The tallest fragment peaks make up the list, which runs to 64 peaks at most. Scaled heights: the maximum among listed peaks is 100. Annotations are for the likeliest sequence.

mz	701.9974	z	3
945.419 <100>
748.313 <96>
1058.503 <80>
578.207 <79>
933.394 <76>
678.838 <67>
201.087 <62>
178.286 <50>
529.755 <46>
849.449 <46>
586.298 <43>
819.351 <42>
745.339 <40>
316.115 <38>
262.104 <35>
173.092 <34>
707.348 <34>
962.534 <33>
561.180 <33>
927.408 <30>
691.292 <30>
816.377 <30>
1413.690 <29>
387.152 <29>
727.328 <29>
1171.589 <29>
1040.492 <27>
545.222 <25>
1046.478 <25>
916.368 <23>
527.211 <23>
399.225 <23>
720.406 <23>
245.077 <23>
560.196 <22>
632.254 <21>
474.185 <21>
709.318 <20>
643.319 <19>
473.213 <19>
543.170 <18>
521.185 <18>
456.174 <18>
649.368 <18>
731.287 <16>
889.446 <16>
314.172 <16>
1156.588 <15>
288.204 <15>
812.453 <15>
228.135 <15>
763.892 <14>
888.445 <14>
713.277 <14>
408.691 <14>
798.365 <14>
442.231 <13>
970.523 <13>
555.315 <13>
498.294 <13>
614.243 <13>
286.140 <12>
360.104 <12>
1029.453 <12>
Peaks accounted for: [(173.092, "a2"), (201.087, "b2"), (228.135, "int. LN"), (245.077, "y2-NH3"), (262.104, "y2"), (314.172, "int. LAE"), (316.115, "b3"), (360.104, "y3-NH3"), (387.152, "b4"), (456.174, "b5-H2O"), (474.185, "b5"), (521.185, "y5"), (527.211, "b6-H2O"), (545.222, "b6"), (560.196, "y6-H2O"), (561.180, "y6-NH3"), (578.207, "y6"), (614.243, "b7-H2O"), (632.254, "b7"), (691.292, "y7"), (727.328, "b8-H2O"), (731.287, "y8-NH3"), (745.339, "b8"), (748.313, "y8"), (798.365, "b9-H2O"), (816.377, "b9"), (819.351, "y9"), (916.368, "y10-NH3"), (927.408, "b10-H2O"), (933.394, "y10"), (945.419, "b10"), (1029.453, "y11-NH3"), (1040.492, "b11-H2O"), (1046.478, "y11"), (1058.503, "b11"), (1171.589, "b12"), (1413.690, "b15")]
Suggested sequence: AEDASASLAELLNAGLGGSDNE (confident, 99%)
Modified residues: none
Formula: C85H138N24O38
Calculated mass: 2102.9604 Da
Mass error: +4.7 ppm
Bond coverage: 17 of 21
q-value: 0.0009
From protein: DNA-directed RNA polymerase subunit beta' (rpoC, P0A8T8)
Cleavage: one end was not made by the enzyme

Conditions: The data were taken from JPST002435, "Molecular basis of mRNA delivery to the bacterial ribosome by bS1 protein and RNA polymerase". The biological material was derived from Escherichia coli. The sample: fraction: peptide SEC fraction 8. Proteins were subjected to digestion with trypsin. How were the spectra acquired? On Orbitrap Fusion Lumos, using HCD.